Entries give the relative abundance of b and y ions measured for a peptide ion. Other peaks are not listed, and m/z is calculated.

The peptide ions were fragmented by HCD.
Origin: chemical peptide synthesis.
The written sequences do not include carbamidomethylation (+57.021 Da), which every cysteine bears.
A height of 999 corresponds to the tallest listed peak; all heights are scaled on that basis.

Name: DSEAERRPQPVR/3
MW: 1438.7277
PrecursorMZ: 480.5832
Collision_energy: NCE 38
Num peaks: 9
175.119 999 y1
203.066 212 b2
298.679 101 y5++
371.240 409 y3
376.730 166 y6++
422.699 188 b7++
535.255 282 b9++
596.352 651 y5
633.315 207 b11++

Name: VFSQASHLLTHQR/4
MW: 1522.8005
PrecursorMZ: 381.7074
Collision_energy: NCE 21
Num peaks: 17
175.119 58 y1
247.144 176 b2
303.178 60 y2
354.865 55 y9+++
384.230 50 y6++
397.551 95 y10+++
426.562 925 y11+++
440.236 74 y3
452.759 177 y7++
475.585 583 y12+++
496.275 286 y8++
531.794 999 y9++
541.284 155 y4
595.823 274 y10++
639.339 642 y11++
654.368 179 y5
767.452 96 y6

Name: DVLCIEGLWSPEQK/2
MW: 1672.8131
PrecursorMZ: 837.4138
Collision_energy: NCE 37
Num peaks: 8
147.113 472 y1
215.103 428 b2
275.171 248 y2
328.187 102 b3
501.267 999 y4
588.299 451 y5
774.378 125 y6
944.484 231 y8

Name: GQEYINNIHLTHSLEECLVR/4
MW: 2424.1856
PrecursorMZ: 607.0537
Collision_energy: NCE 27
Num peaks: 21
175.119 96 y1
186.087 669 b2
315.130 168 b3
547.302 90 y4
571.785 73 y9++
612.312 373 y15+++
622.309 60 y10++
650.007 358 y16+++
676.345 107 y5
678.851 102 y11++
704.362 592 y17+++
747.376 999 y18+++
747.380 999 y12++
803.922 155 y13++
805.387 243 y6
860.944 176 y14++
917.965 462 y15++
918.471 503 y7
974.507 168 y16++
1005.503 103 y8
1243.610 54 y10

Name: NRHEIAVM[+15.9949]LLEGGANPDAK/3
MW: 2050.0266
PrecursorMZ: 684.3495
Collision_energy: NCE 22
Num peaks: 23
147.113 41 y1
410.725 51 b7++
430.230 154 y4
484.243 608 b8++
540.785 999 b9++
542.785 60 y11++
544.273 44 y5
597.327 726 b10++
616.303 64 y12++
661.848 887 b11++
672.331 254 y7
690.359 232 b12++
718.869 45 b13++
721.374 58 b6
729.353 692 y8
754.388 149 b14++
811.409 150 b15++
820.442 125 b7
858.395 688 y9
917.449 62 b17++
952.968 57 b18++
971.479 242 y10
1084.563 168 y11

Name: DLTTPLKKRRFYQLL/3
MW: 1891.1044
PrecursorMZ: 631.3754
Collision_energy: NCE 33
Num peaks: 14
132.102 83 y1
229.118 277 b2
245.186 26 y2
330.166 70 b3
562.340 11 y8++
605.375 5 b10++
626.388 30 y9++
682.930 27 y10++
731.456 647 y11++
781.980 327 y12++
832.504 999 y13++
839.477 14 y6
881.012 7 b14++
889.046 6 y14++